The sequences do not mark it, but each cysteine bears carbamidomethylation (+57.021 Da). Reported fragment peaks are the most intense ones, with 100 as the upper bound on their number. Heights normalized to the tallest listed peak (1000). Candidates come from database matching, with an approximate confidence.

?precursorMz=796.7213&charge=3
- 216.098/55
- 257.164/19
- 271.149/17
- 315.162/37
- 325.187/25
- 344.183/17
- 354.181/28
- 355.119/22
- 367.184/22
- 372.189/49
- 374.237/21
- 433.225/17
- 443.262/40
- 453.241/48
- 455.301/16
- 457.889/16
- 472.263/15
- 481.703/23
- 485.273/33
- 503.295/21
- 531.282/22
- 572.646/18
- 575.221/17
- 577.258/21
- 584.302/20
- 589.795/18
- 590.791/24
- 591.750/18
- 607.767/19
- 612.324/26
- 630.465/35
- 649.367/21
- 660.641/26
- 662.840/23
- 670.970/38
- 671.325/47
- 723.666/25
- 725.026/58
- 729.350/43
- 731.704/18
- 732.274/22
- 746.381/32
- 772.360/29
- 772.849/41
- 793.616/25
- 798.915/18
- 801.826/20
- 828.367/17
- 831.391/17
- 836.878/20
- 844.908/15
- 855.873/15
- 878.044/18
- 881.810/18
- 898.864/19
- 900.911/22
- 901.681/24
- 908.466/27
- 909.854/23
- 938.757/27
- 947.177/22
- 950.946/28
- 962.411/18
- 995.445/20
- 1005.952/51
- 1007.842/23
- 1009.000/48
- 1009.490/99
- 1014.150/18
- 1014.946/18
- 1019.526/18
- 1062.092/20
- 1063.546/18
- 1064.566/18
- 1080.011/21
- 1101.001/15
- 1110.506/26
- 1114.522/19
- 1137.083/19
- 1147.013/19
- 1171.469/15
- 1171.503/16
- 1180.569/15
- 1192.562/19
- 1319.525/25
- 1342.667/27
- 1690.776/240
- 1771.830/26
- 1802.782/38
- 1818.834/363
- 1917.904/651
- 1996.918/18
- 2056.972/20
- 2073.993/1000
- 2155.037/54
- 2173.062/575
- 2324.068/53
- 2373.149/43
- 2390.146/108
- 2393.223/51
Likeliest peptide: SQVGVVQFSDYN[+0.9840]REEFQLNK
Reliability: 98%
Share of listed intensity explained: 64%; Bond coverage: 12 of 19; Taxon: Mus musculus; Measured neutral mass: 2387.142 Da; Order not fixed by the main ion series: S1-Q2, S9-D10, R13-E15, F16-Q17, L18-K20
Fragment assignments: 2073.993 = y17; 1917.904 = y15; 2173.062 = y18; 1818.834 = y14; 1690.776 = y13; 725.026 = y18+++; 216.098 = b2; 2155.037 = y18-H2O; 372.189 = b4; 453.241 = b5-H2O; 671.325 = y10++; 485.273 = y4-NH3; 772.360 = y12++; 950.946 = y15-NH3++; 354.181 = b4-H2O; 325.187 = y5++; 900.911 = y14-H2O++; 649.367 = y5; 374.237 = y3; 836.878 = y13-H2O++; 2056.972 = y17-NH3; 1192.562 = b11-H2O; 589.795 = y9++; 1996.918 = b17-H2O; 1063.546 = y8

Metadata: The material is from Mus musculus. The sample: material: sperm from caudal epididymis; time: 8 weeks old; multiplexed genotypes: Tmem232 knockout and wild type. Peptides were generated by digestion with trypsin. Recorded on timsTOF Pro. Peaks come from MaxQuant's processed lists, in which most multiply charged fragments are given as 1+.